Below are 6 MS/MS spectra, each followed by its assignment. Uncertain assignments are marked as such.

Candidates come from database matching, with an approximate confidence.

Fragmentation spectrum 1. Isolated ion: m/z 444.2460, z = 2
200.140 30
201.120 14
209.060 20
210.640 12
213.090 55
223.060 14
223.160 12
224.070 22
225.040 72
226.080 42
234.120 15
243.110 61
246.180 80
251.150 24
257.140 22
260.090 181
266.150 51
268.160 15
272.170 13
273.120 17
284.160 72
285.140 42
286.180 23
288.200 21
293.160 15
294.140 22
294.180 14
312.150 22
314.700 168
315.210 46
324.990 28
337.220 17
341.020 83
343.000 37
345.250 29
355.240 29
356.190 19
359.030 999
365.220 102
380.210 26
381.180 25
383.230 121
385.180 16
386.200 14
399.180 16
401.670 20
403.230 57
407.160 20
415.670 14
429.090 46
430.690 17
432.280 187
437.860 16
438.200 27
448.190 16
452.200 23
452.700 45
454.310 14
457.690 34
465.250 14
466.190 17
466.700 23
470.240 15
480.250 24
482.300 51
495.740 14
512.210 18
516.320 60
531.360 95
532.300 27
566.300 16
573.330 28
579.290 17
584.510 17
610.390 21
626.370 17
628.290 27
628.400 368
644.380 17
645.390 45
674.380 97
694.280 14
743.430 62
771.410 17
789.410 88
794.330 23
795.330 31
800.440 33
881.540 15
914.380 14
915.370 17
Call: SGDPVSVVK
Reliability: 99%
Modified residues: none | Protein match: Microsomal triglyceride transfer protein large subunit (Mttp, D4A1W8)
Matched peaks:
ion	m/z
y2	246.18
y3	345.25
y4	432.28
y5	531.36
y6	628.40
y6++	314.70
y7	743.43
y8	800.44
b3	260.09
y6-H2O	610.39
b5-H2O	438.20
internal PVS-H2O	266.15
internal PVS	284.16
internal PVSV	383.23

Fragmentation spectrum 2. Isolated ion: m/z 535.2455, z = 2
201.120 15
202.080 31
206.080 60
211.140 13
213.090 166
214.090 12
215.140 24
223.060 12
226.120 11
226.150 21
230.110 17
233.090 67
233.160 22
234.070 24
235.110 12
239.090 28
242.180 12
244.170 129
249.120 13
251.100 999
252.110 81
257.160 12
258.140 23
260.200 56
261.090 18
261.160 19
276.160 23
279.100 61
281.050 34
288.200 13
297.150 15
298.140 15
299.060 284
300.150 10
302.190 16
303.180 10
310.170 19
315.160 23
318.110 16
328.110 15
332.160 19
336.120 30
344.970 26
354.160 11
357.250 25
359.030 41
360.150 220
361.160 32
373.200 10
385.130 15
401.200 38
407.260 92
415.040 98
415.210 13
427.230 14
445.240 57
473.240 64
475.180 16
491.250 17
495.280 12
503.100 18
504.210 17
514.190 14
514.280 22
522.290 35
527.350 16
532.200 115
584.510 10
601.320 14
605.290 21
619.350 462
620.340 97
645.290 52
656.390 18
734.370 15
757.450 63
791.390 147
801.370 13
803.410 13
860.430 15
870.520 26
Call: DYGDPDFIK
Reliability: 99%
Modified residues: none | Protein match: Cytochrome P450 2D3 (Cyp2d3, P12938)
Matched peaks:
ion	m/z
y2	260.20
y3	407.26
y4	522.29
y5	619.35
y5++	310.17
y6	734.37
y7	791.39
b2	279.10
b3	336.12
b2-H2O	261.09
b3-H2O	318.11
a2	251.10
internal FI	261.16
internal PDFI	473.24
internal DPDF	475.18

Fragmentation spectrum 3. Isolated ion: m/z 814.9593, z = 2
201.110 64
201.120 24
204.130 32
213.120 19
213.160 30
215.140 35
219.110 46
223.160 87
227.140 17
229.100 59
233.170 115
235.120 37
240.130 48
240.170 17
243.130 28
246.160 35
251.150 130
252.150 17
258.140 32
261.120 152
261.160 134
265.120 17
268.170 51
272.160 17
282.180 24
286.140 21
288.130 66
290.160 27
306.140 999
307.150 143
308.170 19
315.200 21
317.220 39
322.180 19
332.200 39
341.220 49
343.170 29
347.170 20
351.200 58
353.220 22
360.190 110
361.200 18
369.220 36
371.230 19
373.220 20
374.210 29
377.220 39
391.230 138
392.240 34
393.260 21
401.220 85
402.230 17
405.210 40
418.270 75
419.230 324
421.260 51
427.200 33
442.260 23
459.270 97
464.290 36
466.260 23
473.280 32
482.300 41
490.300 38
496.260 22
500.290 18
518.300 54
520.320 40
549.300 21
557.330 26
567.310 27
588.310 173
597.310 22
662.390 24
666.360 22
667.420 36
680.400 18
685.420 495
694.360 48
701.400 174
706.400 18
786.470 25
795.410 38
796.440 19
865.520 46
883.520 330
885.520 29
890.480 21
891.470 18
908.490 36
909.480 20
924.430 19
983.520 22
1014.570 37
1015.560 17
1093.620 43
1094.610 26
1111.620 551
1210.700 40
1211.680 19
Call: SAFLVPMPTPGLTLGK
Reliability: 99%
Modified residues: none | Protein match: Short-chain specific acyl-CoA dehydrogenase, mitochondrial (Acads, P15651)
Matched peaks:
ion	m/z
y3	317.22
y4	418.27
y7	685.42
y8	786.47
y9	883.52
y9++	442.26
y10	1014.57
y11	1111.62
y12	1210.70
y13++	662.39
b3	306.14
b4	419.23
b5	518.30
y7-H2O	667.42
y9-H2O	865.52
y11-H2O	1093.62
y11-NH3	1094.61
b3-H2O	288.13
b4-H2O	401.22
b5-H2O	500.29
a5	490.30
internal LV	213.16
internal LT	215.14
internal PM	229.10
internal FL	261.16
internal GLT	272.16
internal AFL	332.20
internal PMPT	427.20
internal PGLTL	482.30

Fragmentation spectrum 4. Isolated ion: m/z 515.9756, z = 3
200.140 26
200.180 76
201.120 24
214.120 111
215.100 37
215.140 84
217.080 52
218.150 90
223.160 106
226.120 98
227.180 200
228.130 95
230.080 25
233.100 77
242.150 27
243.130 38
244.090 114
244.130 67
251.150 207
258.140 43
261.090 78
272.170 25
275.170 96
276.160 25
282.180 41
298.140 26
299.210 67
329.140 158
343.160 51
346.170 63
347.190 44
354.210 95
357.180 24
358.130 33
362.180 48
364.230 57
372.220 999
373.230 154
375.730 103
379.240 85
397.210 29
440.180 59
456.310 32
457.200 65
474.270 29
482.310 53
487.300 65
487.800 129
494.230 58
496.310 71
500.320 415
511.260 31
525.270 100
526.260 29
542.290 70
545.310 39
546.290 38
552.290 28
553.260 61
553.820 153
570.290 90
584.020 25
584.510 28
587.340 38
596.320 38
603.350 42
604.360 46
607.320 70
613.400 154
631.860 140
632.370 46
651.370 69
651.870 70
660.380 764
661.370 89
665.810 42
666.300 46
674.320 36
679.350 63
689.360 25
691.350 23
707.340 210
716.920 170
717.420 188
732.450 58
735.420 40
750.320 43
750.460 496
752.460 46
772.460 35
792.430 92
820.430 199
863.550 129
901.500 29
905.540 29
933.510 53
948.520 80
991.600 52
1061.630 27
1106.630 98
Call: ILGGVDQIHIKPGAK
Reliability: 99%
Modified residues: none | Protein match: rRNA 2'-O-methyltransferase fibrillarin (Fbl, P22509)
Matched peaks:
ion	m/z
y2	218.15
y3	275.17
y4	372.22
y5	500.32
y6	613.40
y7	750.46
y7++	375.73
y8	863.55
y9	991.60
y9++	496.31
y10	1106.63
y10++	553.82
y11++	603.35
y12++	631.86
y13++	660.38
y14++	716.92
b9	933.51
y2-H2O	200.14
y2-NH3	201.12
y3-NH3	258.14
y4-H2O	354.21
y5-NH3++	242.15
y9-NH3++	487.80
y10-NH3++	545.31
y13-H2O++	651.37
y13-NH3++	651.87
internal GGV	214.12
internal VD	215.10
internal PGA	226.12
internal DQ	244.09
internal IH	251.15
internal VDQ	343.16
y14++ isotope	717.42

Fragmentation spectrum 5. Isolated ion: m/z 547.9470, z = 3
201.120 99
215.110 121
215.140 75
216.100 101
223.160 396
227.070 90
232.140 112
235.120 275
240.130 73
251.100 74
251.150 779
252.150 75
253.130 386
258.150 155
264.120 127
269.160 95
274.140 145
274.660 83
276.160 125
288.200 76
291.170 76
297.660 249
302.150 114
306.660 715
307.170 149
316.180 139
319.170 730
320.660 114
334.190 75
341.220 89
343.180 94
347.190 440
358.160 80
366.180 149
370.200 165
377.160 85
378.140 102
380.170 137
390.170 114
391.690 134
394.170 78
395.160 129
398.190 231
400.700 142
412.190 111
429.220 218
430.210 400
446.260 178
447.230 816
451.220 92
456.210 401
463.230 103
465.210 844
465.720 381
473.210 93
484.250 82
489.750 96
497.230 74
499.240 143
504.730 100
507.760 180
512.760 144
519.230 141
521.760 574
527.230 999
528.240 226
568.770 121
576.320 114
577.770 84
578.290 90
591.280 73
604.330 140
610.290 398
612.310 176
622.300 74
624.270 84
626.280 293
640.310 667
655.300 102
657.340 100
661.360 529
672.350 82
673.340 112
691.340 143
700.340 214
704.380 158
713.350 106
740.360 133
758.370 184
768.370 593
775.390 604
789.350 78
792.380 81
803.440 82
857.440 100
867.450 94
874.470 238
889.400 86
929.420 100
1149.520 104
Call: HLM[Oxidation]EIQVNGGTVAEK
Reliability: 99%
Modified residues: oxidation on M3 | Protein match: Large ribosomal subunit protein uL3 (Rpl3, P21531)
Matched peaks:
ion	m/z
y2	276.16
y3	347.19
y4	446.26
y6	604.33
y7	661.36
y8	775.39
y9	874.47
b2	251.15
b3	398.19
b4	527.23
b4++	264.12
b5	640.31
b5++	320.66
b6	768.37
b7	867.45
y2-H2O	258.15
y8-NH3	758.37
y9-NH3	857.44
y9-NH3++	429.22
b3-CH4SO	334.19
b3-H2O	380.17
b4-CH4SO	463.23
b5-H2O	622.30
b7-CH4SO	803.44
internal GGT	216.10
internal IQV	341.22
internal LM[Oxidation]E	390.17

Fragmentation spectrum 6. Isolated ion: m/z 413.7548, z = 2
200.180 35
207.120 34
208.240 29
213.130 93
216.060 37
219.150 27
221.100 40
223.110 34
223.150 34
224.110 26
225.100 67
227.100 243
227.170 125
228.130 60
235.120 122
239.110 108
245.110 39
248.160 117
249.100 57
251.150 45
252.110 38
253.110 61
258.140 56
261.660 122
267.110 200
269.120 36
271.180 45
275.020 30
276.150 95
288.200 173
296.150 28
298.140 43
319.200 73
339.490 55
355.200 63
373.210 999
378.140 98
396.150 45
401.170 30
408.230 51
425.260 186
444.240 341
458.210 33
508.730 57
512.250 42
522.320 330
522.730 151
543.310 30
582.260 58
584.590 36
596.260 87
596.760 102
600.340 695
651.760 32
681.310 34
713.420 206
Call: LIGVAPEK
Reliability: 50%
Next best: LLGVAPEK (confidence 50%)
Mass alone cannot separate the I and L versions.
Matched peaks, taking the likeliest candidate:
ion	m/z
y2	276.15
y3	373.21
y4	444.24
y5	543.31
y6	600.34
y7	713.42
y2-H2O	258.14
y3-H2O	355.20
internal PE	227.10
internal APE	298.14

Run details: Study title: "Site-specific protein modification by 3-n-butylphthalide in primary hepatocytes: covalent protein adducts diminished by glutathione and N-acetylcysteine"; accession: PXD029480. Sampled organism(s): Rattus norvegicus. Digestion enzyme: trypsin. Instrument: Q Exactive HF-X.